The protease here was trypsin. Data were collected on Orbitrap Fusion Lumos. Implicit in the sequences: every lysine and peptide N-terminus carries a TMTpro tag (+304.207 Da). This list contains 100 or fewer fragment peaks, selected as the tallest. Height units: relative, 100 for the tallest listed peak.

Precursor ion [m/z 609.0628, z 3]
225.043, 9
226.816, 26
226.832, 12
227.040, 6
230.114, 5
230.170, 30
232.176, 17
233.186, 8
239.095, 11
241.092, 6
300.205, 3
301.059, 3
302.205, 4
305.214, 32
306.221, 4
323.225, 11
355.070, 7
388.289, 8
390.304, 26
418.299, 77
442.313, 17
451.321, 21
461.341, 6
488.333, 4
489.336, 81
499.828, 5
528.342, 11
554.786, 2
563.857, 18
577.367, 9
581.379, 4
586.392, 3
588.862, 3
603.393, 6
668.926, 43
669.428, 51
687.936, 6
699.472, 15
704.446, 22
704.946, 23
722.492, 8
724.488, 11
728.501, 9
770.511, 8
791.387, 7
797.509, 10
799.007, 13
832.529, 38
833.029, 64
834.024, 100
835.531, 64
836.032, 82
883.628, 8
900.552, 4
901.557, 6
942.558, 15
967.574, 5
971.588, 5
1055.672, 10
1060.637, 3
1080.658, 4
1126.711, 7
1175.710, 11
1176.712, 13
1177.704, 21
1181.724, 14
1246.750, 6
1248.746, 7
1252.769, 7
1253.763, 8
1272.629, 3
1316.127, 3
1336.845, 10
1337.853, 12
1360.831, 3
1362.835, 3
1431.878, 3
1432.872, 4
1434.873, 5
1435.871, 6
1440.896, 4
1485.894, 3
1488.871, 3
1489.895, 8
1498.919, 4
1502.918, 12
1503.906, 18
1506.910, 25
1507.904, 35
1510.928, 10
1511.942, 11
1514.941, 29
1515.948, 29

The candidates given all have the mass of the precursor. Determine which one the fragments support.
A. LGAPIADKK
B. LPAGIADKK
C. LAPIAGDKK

LAPIAGDKK, option C.

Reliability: confident, 99%
Ions assigned: 305.214 cleaved tag, 390.304 a1, 418.299 b1, 442.313 y2++, 451.321 y1, 461.341 a2, 489.336 b2, 499.828 y3++, 528.342 y4++, 563.857 y5++, 586.392 b3, 603.393 prec-NH3+++, 668.926 y7++, 669.428 y7++ isotope, 687.936 b8++, 699.472 b4, 704.446 y8++, 704.946 y8++ isotope, 770.511 b5, 883.628 y2, 942.558 b7, 1055.672 y4, 1126.711 y5, 1336.845 y7, 1337.853 y7 isotope